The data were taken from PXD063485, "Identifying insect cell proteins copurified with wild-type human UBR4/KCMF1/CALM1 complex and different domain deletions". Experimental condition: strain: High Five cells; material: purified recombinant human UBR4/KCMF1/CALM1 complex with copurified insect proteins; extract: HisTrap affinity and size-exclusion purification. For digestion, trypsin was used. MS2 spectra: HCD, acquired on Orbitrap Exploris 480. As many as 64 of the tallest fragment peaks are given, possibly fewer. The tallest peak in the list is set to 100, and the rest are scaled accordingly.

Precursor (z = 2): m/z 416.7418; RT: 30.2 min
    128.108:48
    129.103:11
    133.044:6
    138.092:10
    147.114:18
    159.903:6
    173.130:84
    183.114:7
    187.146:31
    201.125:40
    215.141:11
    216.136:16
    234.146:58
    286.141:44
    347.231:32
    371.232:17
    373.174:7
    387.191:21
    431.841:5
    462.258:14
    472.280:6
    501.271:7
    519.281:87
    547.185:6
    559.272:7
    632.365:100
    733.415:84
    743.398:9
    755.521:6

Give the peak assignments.
m/z 147.11: y1+ +K
m/z 234.15: y2+ +S
m/z 347.23: y3+ +I
m/z 462.26: y4+ +D
m/z 519.28: y5+ +G
m/z 632.37: y6+ +I
m/z 733.42: y7+ +T
m/z 201.13: b2+ +VT
m/z 371.23: b4+ +IG
m/z 129.10: y1-H2O+
m/z 216.14: y2-H2O+
m/z 501.27: y5-H2O+
m/z 183.11: b2-H2O+
m/z 173.13: a2+
m/z 187.15: internal-TI-CO
m/z 215.14: internal-TI
m/z 286.14: internal-IGD
m/z 373.17: internal-GDIS
m/z 387.19: internal-TIGD

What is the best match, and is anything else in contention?
VTIGDISK
Conf.: confident
Alternatives: n/a